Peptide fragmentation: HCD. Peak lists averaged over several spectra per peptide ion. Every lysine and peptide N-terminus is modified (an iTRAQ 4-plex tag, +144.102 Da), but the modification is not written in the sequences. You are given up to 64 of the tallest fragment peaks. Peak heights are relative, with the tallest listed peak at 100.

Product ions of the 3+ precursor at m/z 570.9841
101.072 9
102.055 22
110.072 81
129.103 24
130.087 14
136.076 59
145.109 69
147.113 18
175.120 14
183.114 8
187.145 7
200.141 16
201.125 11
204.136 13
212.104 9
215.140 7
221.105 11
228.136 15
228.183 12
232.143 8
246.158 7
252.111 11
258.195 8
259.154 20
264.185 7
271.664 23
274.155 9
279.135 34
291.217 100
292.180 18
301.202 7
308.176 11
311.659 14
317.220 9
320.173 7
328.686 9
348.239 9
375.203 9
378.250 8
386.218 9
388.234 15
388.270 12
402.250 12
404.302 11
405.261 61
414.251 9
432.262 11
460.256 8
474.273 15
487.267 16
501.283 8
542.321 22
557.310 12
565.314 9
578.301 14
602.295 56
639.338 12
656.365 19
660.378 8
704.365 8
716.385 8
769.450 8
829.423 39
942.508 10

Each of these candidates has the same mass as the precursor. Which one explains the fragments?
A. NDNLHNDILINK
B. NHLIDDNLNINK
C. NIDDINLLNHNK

NIDDINLLNHNK, choice C.

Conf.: 99%
What each peak is:
110.072	imm H
145.109	cleaved tag
200.141	IN-CO internal
228.136	IN internal
252.111	NH internal
259.154	b1
271.664	y3^2
291.217	y1
320.173	y4-NH3^2
328.686	y4^2
388.234	y2-NH3
405.261	y2
487.267	b3
542.321	y3
565.314	parent-NH3^3
602.295	b4
639.338	y4-NH3
656.365	y4
769.450	y5
829.423	b6
942.508	b7